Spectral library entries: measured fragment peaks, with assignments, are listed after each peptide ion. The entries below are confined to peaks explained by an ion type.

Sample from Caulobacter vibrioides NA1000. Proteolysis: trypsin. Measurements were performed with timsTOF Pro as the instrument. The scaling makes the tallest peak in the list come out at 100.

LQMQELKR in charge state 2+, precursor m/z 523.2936
416.296 14 y3
457.741 35 y7-H2O++
527.337 5 y4-H2O
545.336 25 y4
656.383 6 y5-NH3
673.401 35 y5
804.438 100 y6
914.473 77 y7-H2O
932.503 33 y7
Confidence: confident, 99%

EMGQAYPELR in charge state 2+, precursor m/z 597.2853
233.095 8 a2
243.079 5 b2-H2O
257.123 2 internal GQA
261.090 2 b2
288.202 10 y2
317.126 13 internal MGQ
417.246 4 y3
418.177 1 a4
428.159 20 b4-H2O
446.171 5 b4
497.271 7 y4-NH3
499.196 21 b5-H2O
514.298 100 y4
517.206 5 b5
652.279 1 a6
660.331 1 y5-NH3
677.361 63 y5
680.274 2 b6
748.397 68 y6
858.448 7 y7-H2O
876.455 12 y7
916.455 9 y8-NH3
933.479 46 y8
1193.558 2 precursor
Confidence: confident, 99%

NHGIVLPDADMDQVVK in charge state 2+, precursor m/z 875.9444
252.107 5 b2
309.127 11 b3
394.222 1 a4
422.215 14 b4
473.315 2 y4
521.283 15 b5
588.342 1 y5
617.340 4 b6-NH3
634.368 13 b6
703.823 2 b13++
719.387 1 y6
866.935 14 precursor-H2O++
905.436 2 y8
917.472 2 b9
1020.464 1 y9
1032.512 1 b10
1117.517 5 y10
1118.525 5 y10 isotope
1230.610 2 y11
1329.667 3 y12
1499.751 1 y14
1505.721 3 b14
1750.880 100 precursor
Confidence: confident, 99%